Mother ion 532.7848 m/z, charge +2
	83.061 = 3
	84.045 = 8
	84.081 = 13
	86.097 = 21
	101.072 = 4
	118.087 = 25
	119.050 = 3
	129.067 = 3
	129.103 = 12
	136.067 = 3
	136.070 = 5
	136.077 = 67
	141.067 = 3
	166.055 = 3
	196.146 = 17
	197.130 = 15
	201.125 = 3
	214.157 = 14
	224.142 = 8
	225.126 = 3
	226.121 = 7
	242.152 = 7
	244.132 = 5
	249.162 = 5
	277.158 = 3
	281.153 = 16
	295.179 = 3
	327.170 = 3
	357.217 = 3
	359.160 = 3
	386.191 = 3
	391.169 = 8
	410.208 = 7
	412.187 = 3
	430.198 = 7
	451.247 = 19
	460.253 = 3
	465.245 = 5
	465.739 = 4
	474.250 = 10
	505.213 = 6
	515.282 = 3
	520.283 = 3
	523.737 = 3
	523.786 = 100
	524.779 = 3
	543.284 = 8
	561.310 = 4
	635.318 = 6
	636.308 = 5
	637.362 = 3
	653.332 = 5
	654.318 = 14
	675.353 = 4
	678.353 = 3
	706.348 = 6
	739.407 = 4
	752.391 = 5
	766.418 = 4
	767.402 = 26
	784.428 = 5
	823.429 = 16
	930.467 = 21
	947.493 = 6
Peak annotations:
ion	m/z
y1	118.087
y2	281.153
y5	637.362
y6	752.391
y7	823.429
b2	242.152
b7	784.428
b8	947.493
b8^2	474.250
b2-H2O	224.142
b2-NH3	225.126
b3-H2O	295.179
b4-H2O	410.208
b6-H2O	653.332
b6-NH3	654.318
b6-H2O^2	327.170
b7-H2O	766.418
b7-NH3	767.402
b8-NH3	930.467
b8-H2O^2	465.245
b8-NH3^2	465.739
a1	101.072
a2	214.157
p-H2O^2	523.786
internal DK	244.132
internal KDL	357.217
internal DKD	359.160
internal ADKD	430.198
internal KDLY	520.283
imm Q-NH3	84.045
imm K-NH3	84.081
imm L/I	86.097
imm Y	136.077
Suggested sequence: QLADKDLYV, near certain, 99%
Modifications: none
Elemental formula: C48H77N11O16
Theoretical neutral mass: 1063.5550 Da
Precursor mass error: +0.1 ppm
Intensity explained: 72%
Bonds covered: 5 of 8
Precursor neutral mass: 1063.555 Da
Order not shown by the fragments: Q1-L2, K5-L7
Apparently also in the isolation window: YLGNINPQM(+15.99), charge 2, m/z 533.26; its peaks: y1 166.055, b2 277.158, y3 391.169, y4 505.213, b5 561.310, b6 675.353

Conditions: Sample: Homo sapiens. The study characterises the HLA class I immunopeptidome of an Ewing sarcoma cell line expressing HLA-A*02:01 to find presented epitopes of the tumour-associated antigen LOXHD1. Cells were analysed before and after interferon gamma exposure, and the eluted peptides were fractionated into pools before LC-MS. Experimental condition: run type: fraction series; strain: SK-N-MC expressing HLA-A*02:01; material: cells; health: Ewing sarcoma; treatment: interferon gamma; dose: 100 IU/mL; time: 24 h; extract: HLA class I peptides (bb7.2 immunoprecipitation); fraction: 8. Enzyme field: none; sample not digested. Acquisition: HCD on Orbitrap Fusion.